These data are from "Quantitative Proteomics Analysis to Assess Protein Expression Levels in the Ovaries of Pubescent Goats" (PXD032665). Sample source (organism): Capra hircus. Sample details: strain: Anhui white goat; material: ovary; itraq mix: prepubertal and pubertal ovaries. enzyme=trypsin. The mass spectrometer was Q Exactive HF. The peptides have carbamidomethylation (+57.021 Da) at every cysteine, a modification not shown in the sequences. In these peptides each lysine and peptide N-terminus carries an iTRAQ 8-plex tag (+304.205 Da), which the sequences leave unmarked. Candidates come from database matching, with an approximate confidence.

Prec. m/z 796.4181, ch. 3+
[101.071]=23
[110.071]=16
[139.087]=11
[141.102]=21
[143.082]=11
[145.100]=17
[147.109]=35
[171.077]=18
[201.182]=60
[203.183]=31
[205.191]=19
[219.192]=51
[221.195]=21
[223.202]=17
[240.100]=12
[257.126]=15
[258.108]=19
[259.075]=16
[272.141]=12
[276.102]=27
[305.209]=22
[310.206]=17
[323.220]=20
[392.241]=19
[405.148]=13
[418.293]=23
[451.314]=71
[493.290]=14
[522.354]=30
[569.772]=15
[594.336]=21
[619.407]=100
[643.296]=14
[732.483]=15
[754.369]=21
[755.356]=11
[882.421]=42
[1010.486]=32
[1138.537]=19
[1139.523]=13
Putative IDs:
#1 STTCQQQM(+15.99)QELLPAK	99%
Mods: oxidation on M8
Molecular formula: C86[13C]14H171N27[15N]2O33S2
Intensity explained: 50%
Cleavages seen: 11 of 14
Neutral mass: 2386.232 Da
Residues whose order the peaks leave open: M8-L11
Assigned peaks:
ion	m/z
imm. Q	101.071
QE internal	258.108
QM(+15.99) internal	276.102
cleaved tag	305.209
y(3)++	310.206
b(1)	392.241
y(1)	451.314
b(2)	493.290
y(2)	522.354
b(3)	594.336
y(3)	619.407
y(4)	732.483
b(4)	754.369
b(5)	882.421
b(6)	1010.486
b(7)	1138.537